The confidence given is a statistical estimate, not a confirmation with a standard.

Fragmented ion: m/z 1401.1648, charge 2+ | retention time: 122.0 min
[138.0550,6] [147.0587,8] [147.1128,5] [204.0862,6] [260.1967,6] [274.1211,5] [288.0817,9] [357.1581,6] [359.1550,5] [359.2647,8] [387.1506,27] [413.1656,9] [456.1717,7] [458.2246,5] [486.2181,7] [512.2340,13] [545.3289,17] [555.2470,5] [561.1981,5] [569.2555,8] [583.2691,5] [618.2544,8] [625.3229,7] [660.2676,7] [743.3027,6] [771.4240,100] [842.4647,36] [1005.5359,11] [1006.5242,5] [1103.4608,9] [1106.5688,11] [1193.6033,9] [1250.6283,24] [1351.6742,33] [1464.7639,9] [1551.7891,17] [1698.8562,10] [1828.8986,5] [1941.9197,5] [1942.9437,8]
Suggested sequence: VDGDVC[+71.0371]SLNEFSITGSTYAPEGEVLK (very likely)
Mods: propionamide on C6
Precursor mass error: +1.3 ppm
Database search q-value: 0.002
Protein match: Sarcoplasmic/endoplasmic reticulum calcium ATPase 1 (Atp2a1, Q8R429)
Location: 372-397
Marked peaks:
[138.0550,6](?) [147.0587,8](?) [147.1128,5](y1) [204.0862,6](?) [260.1967,6](y2) [274.1211,5](internal-VC[+71.0371]) [288.0817,9](internal-DGD) [357.1581,6](?) [359.1550,5](a4) [359.2647,8](y3) [387.1506,27](b4) [413.1656,9](internal-PEGE) [456.1717,7](?) [458.2246,5](a5) [486.2181,7](b5) [512.2340,13](internal-PEGEV) [545.3289,17](y5) [555.2470,5](?) [561.1981,5](?) [569.2555,8](?) [583.2691,5](?) [618.2544,8](?) [625.3229,7](internal-PEGEVL) [660.2676,7](b6) [743.3027,6](?) [771.4240,100](y7) [842.4647,36](y8) [1005.5359,11](?) [1006.5242,5](?) [1103.4608,9](b10) [1106.5688,11](y10) [1193.6033,9](y11) [1250.6283,24](y12) [1351.6742,33](y13) [1464.7639,9](y14) [1551.7891,17](y15) [1698.8562,10](y16) [1828.8986,5](?) [1941.9197,5](?) [1942.9437,8](?)

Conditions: organism=Mus musculus. The sample: genotype: wild type; material: skeletal muscle; extract: integral membrane fraction (carbonate-extracted); time: adult. Digested with trypsin.